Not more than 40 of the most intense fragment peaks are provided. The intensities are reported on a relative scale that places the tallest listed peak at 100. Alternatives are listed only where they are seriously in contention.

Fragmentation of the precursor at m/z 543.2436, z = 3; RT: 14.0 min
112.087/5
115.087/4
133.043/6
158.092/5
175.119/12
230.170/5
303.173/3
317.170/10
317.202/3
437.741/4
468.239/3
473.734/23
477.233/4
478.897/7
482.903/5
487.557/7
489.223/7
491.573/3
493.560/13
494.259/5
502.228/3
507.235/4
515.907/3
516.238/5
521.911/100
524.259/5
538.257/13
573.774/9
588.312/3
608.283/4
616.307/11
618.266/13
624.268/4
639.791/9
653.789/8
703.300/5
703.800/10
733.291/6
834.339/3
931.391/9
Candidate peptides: {"[+229.1629]-SC[+57.0215]RPTDEAC[+57.0215]M[+15.9949]R": "99%"}
PTMs: a TMT 6/10/11-plex tag on the N-terminus, carbamidomethylation on C2, carbamidomethylation on C9 and oxidation on M10 | Mass error: -1.6 ppm | Bond coverage: 8 of 10 | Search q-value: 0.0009 | Protein's organism: Rattus norvegicus | Measured neutral mass: 1626.709 Da | Stretches of unproven order: P4-D6
Fragment annotation: 112.087: immonium R-NH3 | 133.043: immonium C(cam) | 158.092: y1-NH3 | 175.119: y1 | 230.170: whole tag | 317.170: b3 2+ | 317.202: b1 | 473.734: b6 2+ | 477.233: b2 | 489.223: y4-CH4SO | 521.911: precursor-CH4SO 3+ | 538.257: b7 2+ | 573.774: b8 2+ | 616.307: b3-NH3 | 618.266: y5-CH4SO | 653.789: b9 2+ | 733.291: y6-CH4SO | 834.339: y7-CH4SO | 931.391: y8-CH4SO

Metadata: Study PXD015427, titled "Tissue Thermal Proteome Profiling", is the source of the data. Biological source: Rattus norvegicus. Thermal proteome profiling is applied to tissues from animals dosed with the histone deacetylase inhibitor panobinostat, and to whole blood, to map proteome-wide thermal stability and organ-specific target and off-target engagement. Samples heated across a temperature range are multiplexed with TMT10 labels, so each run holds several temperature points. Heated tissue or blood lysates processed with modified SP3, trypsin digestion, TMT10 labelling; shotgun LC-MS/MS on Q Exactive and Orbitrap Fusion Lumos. The enzyme used for digestion was trypsin. Fragmentation was done with HCD.